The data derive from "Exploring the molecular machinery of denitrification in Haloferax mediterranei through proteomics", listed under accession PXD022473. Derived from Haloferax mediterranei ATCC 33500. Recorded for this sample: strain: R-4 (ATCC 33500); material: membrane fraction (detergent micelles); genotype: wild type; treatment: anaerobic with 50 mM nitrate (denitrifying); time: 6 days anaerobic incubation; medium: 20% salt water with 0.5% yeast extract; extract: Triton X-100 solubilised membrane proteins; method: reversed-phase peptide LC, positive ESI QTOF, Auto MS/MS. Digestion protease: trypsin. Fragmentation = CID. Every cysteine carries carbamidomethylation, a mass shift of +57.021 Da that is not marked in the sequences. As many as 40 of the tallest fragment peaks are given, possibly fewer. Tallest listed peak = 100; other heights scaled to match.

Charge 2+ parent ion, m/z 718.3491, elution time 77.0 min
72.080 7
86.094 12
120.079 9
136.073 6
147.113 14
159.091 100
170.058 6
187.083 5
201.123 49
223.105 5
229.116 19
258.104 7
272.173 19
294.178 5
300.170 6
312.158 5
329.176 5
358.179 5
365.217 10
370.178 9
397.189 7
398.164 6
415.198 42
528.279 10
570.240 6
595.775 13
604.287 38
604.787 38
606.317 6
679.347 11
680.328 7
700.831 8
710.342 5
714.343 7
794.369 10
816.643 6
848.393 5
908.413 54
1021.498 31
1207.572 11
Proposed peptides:
1. DIWLNS(+27.99)ANEAFK 0.90
Mods: formylation on S6 | Elemental formula: C65H94N16O21 | Calculated mass: 1434.6779 Da | Bond coverage: 8 of 11 | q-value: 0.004 | Source protein: Poly(3-hydroxyalkanoate) polymerase subunit PhaE (phaE, I3R9Z3) | Organism: Haloferax mediterranei | Order taken from the database: D1-I2, A7-E9
Ions assigned:
72.080 7 n/a
86.094 12 Imm-L/I
120.079 9 Imm-F
136.073 6 n/a
147.113 14 y1
159.091 100 Imm-W
170.058 6 n/a
187.083 5 n/a
201.123 49 a2
223.105 5 n/a
229.116 19 b2
258.104 7 n/a
272.173 19 IW-CO internal
294.178 5 y2
300.170 6 IW internal
312.158 5 n/a
329.176 5 n/a
358.179 5 n/a
365.217 10 y3
370.178 9 n/a
397.189 7 b3-H2O
398.164 6 n/a
415.198 42 b3
528.279 10 b4
570.240 6 n/a
595.775 13 y10-NH3^2
604.287 38 y10^2
604.787 38 y10^2+i
606.317 6 n/a
679.347 11 y6
680.328 7 n/a
700.831 8 n/a
710.342 5 n/a
714.343 7 n/a
794.369 10 y7
816.643 6 n/a
848.393 5 n/a
908.413 54 y8
1021.498 31 y9
1207.572 11 y10